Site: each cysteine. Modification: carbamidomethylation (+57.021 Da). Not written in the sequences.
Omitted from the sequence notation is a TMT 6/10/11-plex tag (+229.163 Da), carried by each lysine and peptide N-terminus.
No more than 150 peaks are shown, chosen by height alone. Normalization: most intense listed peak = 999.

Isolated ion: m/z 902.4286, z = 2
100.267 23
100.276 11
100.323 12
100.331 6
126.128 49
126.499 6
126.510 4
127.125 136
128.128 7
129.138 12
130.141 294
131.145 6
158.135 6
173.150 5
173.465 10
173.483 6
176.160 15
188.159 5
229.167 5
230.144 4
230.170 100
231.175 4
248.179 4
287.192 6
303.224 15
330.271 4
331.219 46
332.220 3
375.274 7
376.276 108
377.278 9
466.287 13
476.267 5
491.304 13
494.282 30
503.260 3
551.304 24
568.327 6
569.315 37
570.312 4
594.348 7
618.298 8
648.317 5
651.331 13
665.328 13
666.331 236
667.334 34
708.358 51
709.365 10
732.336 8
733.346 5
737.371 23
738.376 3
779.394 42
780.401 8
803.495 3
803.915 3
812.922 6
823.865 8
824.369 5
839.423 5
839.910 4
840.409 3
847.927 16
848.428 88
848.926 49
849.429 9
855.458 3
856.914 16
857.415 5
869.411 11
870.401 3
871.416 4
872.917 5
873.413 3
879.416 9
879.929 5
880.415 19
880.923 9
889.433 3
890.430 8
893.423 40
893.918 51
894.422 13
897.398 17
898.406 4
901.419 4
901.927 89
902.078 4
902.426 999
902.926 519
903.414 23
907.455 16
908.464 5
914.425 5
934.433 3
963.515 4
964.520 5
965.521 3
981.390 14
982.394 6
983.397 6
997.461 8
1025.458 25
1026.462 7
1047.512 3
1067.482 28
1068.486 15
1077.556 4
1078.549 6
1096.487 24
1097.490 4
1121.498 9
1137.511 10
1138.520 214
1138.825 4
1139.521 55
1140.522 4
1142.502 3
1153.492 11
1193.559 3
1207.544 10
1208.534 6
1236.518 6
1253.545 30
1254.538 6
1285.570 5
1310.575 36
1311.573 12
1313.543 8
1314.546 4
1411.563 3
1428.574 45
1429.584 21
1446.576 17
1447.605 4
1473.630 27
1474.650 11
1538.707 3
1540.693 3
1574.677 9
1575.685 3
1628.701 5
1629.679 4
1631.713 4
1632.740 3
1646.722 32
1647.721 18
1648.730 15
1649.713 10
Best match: TYGN(+0.98)ACQAGCDK [99%]
Mods: deamidation on N4
Monoisotopic mass: 1802.8333 Da
Error: +5.2 ppm
Share of listed intensity explained: 80%
Protein: Kazal-like domain-containing protein (CHLRE_14g632450v5, A0A2K3CYT0)
Location: 831-842
Protein's organism: Chlamydomonas reinhardtii
Observed mass: 1802.843 Da
Annotation: 126.128 reporter ion, 127.125 reporter ion, 128.128 reporter ion, 129.138 reporter ion, 130.141 reporter ion, 131.145 reporter ion, 230.170 tag ion, 231.175 tag ion M+1, 303.224 a1+, 331.219 b1+, 332.220 b1+ M+1, 376.276 y1+, 377.278 y1+ M+1, 466.287 a2+, 476.267 b2-H2O+, 491.304 y2+, 494.282 b2+, 551.304 b3+, 648.317 b4-H2O+, 651.331 y3+, 666.331 b4+, 667.334 b4+ M+1, 708.358 y4+, 709.365 y4+ M+1, 737.371 b5+, 738.376 b5+ M+1, 779.394 y5+, 780.401 y5+ M+1, 889.433 y6-H2O+, 890.430 y6-NH3+, 893.423 parent-H2O++, 893.918 parent-NH3++, 894.422 parent-NH3++ M+1, 897.398 b6+, 898.406 b6+ M+1, 902.426 parent++, 902.926 parent++ M+1, 907.455 y6+, 908.464 y6+ M+1, 997.461 a7+, 1025.458 b7+, 1026.462 b7+ M+1, 1067.482 y7+, 1068.486 y7+ M+1, 1096.487 b8+, 1097.490 b8+ M+1, 1121.498 y8-NH3+, 1138.520 y8+, 1139.521 y8+ M+1, 1140.522 y8+ M+2, 1236.518 y9-NH3+, 1253.545 y9+, 1254.538 y9+ M+1, 1310.575 y10+, 1311.573 y10+ M+1, 1313.543 b10+, 1314.546 b10+ M+1, 1428.574 b11+, 1429.584 b11+ M+1, 1473.630 y11+

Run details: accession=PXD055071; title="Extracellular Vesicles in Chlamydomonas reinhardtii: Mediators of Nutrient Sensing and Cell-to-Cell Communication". Origin (species): Chlamydomonas reinhardtii. For digestion, trypsin was used. These are HCD spectra acquired on Orbitrap Fusion.